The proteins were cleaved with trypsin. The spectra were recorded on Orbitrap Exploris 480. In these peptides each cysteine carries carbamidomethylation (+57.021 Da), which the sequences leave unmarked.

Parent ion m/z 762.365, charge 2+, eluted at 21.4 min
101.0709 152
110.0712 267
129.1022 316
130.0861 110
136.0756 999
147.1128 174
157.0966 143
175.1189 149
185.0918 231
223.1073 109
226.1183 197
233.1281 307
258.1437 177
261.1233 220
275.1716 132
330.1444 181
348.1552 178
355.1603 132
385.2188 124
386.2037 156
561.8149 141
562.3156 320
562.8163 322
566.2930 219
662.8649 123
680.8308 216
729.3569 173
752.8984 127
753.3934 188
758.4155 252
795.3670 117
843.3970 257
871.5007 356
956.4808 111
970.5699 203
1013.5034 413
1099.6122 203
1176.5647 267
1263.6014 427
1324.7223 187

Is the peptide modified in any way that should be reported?
No, there is none to report.

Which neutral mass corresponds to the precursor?
Take the m/z, subtract 1.00728, multiply what remains by 2, and you get 1522.715 Da.

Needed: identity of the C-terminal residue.
Lysine, K.

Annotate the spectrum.
y1+ +K (147.1128), y2+ +Q (275.1716), y4+ +YQ (566.2930), y5+ +Y (729.3569), y6+ +N (843.3970), y7+ +L (956.4808), y8+ +G (1013.5034), y9+ +Y (1176.5647), y10+ +S (1263.6014), y11++ +P (680.8308), b2+ +YP (261.1233), b3+ +S (348.1552), b7+ (795.3670), y1-H2O+ (129.1022), y1-NH3+ (130.0861), y2-NH3+ (258.1437), y3-H2O+ (385.2188), y3-NH3+ (386.2037), b3-H2O+ (330.1444), a2+ (233.1281), int PS-CO (157.0966), int PS (185.0918), imm. Q (101.0709), imm. Y (136.0756)

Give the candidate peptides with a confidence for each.
YPSYGLNYYQQK (confidence 99%)

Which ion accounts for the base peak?
The identity of the m/z 136.0756 peak is imm. Y: the immonium ion of tyrosine.

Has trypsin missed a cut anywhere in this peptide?
Missed sites: 0.

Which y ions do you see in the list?
y1, y2, y4, y5, y6, y7, y8, y9, y10 and y11.